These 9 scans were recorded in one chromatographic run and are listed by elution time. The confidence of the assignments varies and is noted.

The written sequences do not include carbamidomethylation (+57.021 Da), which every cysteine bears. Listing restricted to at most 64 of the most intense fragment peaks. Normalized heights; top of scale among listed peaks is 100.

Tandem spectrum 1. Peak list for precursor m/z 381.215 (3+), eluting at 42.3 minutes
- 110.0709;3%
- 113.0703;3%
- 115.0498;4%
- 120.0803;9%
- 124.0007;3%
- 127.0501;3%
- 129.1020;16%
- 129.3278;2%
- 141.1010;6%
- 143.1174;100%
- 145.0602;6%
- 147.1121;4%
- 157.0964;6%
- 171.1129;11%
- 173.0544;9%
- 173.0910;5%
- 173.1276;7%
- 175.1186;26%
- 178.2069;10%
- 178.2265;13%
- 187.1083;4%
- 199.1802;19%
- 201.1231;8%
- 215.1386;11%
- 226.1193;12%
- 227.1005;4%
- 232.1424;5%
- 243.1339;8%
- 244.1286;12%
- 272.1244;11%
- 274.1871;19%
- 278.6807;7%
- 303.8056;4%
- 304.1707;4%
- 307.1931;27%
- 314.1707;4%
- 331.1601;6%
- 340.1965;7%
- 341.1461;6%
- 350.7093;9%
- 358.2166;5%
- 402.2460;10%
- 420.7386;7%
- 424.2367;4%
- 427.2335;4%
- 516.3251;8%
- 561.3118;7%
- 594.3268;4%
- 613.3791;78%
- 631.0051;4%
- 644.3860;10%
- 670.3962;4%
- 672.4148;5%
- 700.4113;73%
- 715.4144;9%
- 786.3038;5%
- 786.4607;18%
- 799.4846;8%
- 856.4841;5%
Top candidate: no reliable match
Neutral mass: 1140.623 Da

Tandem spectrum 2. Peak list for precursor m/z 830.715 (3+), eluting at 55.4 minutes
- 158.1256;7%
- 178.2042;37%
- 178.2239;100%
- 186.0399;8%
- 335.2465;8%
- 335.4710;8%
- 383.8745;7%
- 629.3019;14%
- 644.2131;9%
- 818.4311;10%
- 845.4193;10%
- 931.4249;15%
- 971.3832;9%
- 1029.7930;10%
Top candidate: LK[GG]ETCVSGEDPTQGADLSPDEK
ID confidence: uncertain
Competing matches: none
Neutral mass: 2489.123 Da
Interpreted peaks: 931.42 y9 | 629.30 y12²⁺ | 845.42 b6

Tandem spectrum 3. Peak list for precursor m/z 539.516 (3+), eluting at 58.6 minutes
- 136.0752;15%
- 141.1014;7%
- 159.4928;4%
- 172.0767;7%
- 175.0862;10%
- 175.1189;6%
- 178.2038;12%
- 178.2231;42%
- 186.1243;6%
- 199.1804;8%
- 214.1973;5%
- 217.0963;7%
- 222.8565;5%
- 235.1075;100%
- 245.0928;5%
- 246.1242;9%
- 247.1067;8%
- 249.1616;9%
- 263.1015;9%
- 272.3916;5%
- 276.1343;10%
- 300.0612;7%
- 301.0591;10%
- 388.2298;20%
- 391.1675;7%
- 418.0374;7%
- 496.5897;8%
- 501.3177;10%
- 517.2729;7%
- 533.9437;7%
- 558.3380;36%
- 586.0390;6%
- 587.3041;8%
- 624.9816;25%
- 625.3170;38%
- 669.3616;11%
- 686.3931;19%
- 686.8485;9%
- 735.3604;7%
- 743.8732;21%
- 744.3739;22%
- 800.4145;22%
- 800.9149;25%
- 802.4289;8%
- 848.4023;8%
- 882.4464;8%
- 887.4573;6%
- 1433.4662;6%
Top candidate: no peptide assigned
Neutral mass: 1615.526 Da

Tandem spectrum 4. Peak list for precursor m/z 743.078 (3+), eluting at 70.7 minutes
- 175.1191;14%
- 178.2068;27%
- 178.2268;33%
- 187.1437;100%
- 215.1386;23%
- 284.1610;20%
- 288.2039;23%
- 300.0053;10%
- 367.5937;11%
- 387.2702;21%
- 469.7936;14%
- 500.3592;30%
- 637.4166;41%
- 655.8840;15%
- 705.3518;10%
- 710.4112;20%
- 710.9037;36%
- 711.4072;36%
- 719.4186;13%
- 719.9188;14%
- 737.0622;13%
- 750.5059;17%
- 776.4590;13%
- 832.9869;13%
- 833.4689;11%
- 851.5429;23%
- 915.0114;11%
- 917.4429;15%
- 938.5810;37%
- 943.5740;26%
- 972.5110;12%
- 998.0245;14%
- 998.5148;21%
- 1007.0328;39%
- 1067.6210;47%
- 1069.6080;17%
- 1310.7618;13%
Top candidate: unassigned
Neutral mass: 2226.212 Da

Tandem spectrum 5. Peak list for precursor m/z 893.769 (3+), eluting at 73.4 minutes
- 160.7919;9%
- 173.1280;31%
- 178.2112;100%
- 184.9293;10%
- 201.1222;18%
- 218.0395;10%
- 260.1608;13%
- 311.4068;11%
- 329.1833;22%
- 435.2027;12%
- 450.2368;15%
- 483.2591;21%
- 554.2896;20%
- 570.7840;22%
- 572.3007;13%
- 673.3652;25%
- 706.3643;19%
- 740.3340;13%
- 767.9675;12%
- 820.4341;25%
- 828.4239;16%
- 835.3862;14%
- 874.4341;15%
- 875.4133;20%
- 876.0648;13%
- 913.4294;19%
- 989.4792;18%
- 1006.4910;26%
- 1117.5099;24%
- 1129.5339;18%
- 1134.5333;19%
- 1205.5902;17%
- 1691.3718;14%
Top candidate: no peptide assigned
Neutral mass: 2678.285 Da

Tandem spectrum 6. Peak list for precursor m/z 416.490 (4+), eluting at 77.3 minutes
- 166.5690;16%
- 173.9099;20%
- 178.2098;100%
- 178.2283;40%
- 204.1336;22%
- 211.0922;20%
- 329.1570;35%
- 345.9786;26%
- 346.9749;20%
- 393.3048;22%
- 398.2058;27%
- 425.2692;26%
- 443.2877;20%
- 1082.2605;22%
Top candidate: unknown
Neutral mass: 1661.931 Da

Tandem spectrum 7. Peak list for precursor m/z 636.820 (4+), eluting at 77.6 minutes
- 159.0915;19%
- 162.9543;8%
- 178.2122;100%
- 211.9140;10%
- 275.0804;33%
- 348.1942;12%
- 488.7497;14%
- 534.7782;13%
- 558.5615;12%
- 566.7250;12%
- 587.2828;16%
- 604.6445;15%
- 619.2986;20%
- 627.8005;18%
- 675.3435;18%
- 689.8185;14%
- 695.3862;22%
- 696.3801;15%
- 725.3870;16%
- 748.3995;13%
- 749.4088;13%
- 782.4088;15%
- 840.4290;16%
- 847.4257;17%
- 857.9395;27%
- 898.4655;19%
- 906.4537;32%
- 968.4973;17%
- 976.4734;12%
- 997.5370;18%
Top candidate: EMSK[GG]NFPTITALEWSPSHNLK
ID confidence: uncertain
Competing matches: none
Neutral mass: 2543.251 Da
Interpreted peaks: 695.39 y6 | 159.09 imm. W | 968.50 y8 | 782.41 y7 | 748.40 y13²⁺ | 348.19 y6²⁺

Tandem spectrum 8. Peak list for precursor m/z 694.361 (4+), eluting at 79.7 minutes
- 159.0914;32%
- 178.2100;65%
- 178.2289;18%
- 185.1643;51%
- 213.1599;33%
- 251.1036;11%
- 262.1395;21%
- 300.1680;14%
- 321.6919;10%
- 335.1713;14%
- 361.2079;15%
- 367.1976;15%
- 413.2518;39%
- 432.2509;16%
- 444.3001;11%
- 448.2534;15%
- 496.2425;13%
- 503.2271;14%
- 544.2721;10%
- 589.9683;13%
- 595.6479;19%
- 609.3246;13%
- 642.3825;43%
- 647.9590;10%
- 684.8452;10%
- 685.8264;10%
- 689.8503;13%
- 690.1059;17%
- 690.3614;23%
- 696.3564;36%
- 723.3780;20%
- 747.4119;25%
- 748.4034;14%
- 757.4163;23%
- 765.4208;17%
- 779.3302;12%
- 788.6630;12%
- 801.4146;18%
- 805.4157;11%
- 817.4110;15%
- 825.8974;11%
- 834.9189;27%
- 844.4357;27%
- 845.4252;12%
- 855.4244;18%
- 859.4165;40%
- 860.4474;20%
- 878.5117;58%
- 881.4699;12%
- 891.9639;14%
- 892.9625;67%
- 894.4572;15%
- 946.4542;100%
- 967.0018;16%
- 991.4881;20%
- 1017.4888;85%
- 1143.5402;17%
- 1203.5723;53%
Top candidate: unassigned
Neutral mass: 2773.415 Da

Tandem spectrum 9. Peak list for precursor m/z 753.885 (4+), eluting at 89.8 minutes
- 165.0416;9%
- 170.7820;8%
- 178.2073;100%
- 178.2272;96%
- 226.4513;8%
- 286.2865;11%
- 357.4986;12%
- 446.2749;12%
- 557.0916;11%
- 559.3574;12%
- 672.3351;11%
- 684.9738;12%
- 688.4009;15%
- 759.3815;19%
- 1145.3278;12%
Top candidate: ATTAVPMGPSLPTTSPRGAPSCRCLTGLR
ID confidence: uncertain
Competing matches: none
Neutral mass: 3011.511 Da
Interpreted peaks: 559.36 y5 | 446.27 y4 | 672.34 b7

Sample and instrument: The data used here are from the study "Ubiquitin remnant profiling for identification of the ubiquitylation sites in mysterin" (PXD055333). The sample under study is from Homo sapiens. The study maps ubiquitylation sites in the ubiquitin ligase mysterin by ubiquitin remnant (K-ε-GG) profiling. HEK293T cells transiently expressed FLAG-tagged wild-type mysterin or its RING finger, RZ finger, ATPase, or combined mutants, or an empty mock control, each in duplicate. The sample: strain: HEK293T; material: cells; extract: K-ε-GG ubiquitin remnant peptide enrichment. Digestion of the proteins employed trypsin. Instrument: Orbitrap Fusion Lumos, HCD.